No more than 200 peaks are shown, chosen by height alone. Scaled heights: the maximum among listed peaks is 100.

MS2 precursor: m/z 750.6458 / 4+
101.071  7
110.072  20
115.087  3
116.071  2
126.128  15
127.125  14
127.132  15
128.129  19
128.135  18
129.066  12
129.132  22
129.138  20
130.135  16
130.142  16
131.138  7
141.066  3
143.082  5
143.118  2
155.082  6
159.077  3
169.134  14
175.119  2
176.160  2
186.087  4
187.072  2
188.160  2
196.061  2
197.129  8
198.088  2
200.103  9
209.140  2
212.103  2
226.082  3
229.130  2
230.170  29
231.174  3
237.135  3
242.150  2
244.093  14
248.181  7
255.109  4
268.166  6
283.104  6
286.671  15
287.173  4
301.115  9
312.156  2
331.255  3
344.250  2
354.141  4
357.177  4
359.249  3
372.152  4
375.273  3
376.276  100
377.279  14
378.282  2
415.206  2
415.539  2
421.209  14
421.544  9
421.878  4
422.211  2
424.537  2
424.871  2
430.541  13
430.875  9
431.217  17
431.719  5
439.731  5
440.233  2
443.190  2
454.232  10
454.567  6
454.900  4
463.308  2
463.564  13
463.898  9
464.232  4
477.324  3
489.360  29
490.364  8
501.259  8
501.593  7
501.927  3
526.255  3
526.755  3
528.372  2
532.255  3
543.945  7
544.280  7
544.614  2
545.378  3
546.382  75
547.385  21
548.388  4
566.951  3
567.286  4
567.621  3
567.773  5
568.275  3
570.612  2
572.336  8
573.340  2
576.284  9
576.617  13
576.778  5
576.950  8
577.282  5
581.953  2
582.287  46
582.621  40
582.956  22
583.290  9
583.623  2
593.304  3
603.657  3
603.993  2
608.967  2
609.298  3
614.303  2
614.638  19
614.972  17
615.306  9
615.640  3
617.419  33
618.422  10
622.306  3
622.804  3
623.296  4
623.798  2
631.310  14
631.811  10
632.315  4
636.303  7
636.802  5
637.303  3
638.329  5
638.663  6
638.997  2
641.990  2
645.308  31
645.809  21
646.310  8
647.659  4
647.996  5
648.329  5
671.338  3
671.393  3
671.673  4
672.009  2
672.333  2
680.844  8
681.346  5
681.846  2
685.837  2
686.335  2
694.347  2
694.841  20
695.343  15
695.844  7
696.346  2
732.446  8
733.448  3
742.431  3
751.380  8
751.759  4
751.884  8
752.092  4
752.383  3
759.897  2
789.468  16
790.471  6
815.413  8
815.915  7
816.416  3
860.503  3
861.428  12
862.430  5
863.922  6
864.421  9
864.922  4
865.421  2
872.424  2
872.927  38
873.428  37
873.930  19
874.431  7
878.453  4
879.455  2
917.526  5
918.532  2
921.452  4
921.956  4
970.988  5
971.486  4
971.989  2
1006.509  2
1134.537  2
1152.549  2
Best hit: (+229.16)-RADSSDW(+3.99)THVLQDPVAAGAGDAGLK(+229.16) (confidence 90%)
Monoisotopic mass: 2998.5514 Da
Source protein: Junctional sarcoplasmic reticulum protein 1 (Jsrp1, Q3MI48)
Protein positions: 44-68
Peak assignments: 376.28 -> y1, 489.36 -> y2, 546.38 -> y3, 617.42 -> y4, 732.45 -> y5, 789.47 -> y6, 860.50 -> y7, 917.53 -> y8, 572.34 -> b3, 286.67 -> b3^2, 861.43 -> b6, 431.22 -> b6^2, 526.26 -> b7^2, 1152.55 -> b8, 576.78 -> b8^2, 645.31 -> b9^2, 430.54 -> b9^3, 694.84 -> b10^2, 463.56 -> b10^3, 501.26 -> b11^3, 815.41 -> b12^2, 543.95 -> b12^3, 872.93 -> b13^2, 582.29 -> b13^3, 921.45 -> b14^2, 614.64 -> b14^3, 970.99 -> b15^2, 647.66 -> b15^3, 1006.51 -> b16^2, 671.34 -> b16^3, 359.25 -> y1-NH3, 528.37 -> y3-H2O, 1134.54 -> b8-H2O, 567.77 -> b8-H2O^2, 636.30 -> b9-H2O^2, 685.84 -> b10-H2O^2, 686.34 -> b10-NH3^2, 863.92 -> b13-H2O^2, 864.42 -> b13-NH3^2, 115.09 -> internal-AA-CO, 129.07 -> internal-AG, 143.08 -> internal-AA, 159.08 -> internal-AD-CO, 169.13 -> internal-PV-CO, 186.09 -> internal-GAG, 187.07 -> internal-AD, 197.13 -> internal-PV, 200.10 -> internal-AAG, 209.14 -> internal-HV-CO, 237.14 -> internal-HV, 242.15 -> internal-LQ, 244.09 -> internal-QD, 268.17 -> internal-PVA, 301.12 -> internal-GAGD, 312.16 -> internal-DPV, 357.18 -> internal-LQD, 454.23 -> internal-LQDP, 101.07 -> imm Q, 110.07 -> imm H, 230.17 -> cleaved tag, 126.13 -> tag reporter, 127.13 -> tag reporter, 127.13 -> tag reporter, 128.13 -> tag reporter, 128.14 -> tag reporter, 129.13 -> tag reporter, 129.14 -> tag reporter, 130.14 -> tag reporter, 130.14 -> tag reporter, 131.14 -> tag reporter, 231.17 -> cleaved tag 13C, 287.17 -> b3^2 13C, 377.28 -> y1 13C, 378.28 -> y1 13C2, 430.88 -> b9^3 13C, 431.72 -> b6^2 13C, 463.90 -> b10^3 13C, 464.23 -> b10^3 13C2, 490.36 -> y2 13C, 501.59 -> b11^3 13C, 501.93 -> b11^3 13C2, 526.76 -> b7^2 13C, 544.28 -> b12^3 13C, 544.61 -> b12^3 13C2, 547.39 -> y3 13C, 548.39 -> y3 13C2, 568.28 -> b8-H2O^2 13C, 573.34 -> b3 13C, 577.28 -> b8^2 13C, 582.62 -> b13^3 13C, 582.96 -> b13^3 13C2, 583.29 -> b13^3 13C3, 614.97 -> b14^3 13C, 615.31 -> b14^3 13C2, 615.64 -> b14^3 13C3, 618.42 -> y4 13C, 636.80 -> b9-H2O^2 13C, 637.30 -> b9-H2O^2 13C2, 645.81 -> b9^2 13C, 646.31 -> b9^2 13C2, 648.00 -> b15^3 13C, 648.33 -> b15^3 13C2, 671.67 -> b16^3 13C, 672.01 -> b16^3 13C2, 695.34 -> b10^2 13C, 695.84 -> b10^2 13C2, 696.35 -> b10^2 13C3, 733.45 -> y5 13C, 790.47 -> y6 13C, 815.92 -> b12^2 13C, 816.42 -> b12^2 13C2, 862.43 -> b6 13C, 864.92 -> b13-NH3^2 13C, 865.42 -> b13-NH3^2 13C2, 873.43 -> b13^2 13C, 873.93 -> b13^2 13C2, 874.43 -> b13^2 13C3, 918.53 -> y8 13C, 921.96 -> b14^2 13C, 971.49 -> b15^2 13C, 971.99 -> b15^2 13C2

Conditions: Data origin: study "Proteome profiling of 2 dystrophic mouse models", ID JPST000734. Sample species: Mus musculus. Experimental condition: strain: C57BL/6 background; material: tibialis anterior muscle; health: mixed: healthy and Duchenne muscular dystrophy models; multiplexed genotypes: wild type, mdx, mdx52 (3 mice each); fraction: IEF fraction 39. Proteolytic enzyme: trypsin. Spectra were recorded on Q Exactive using HCD fragmentation.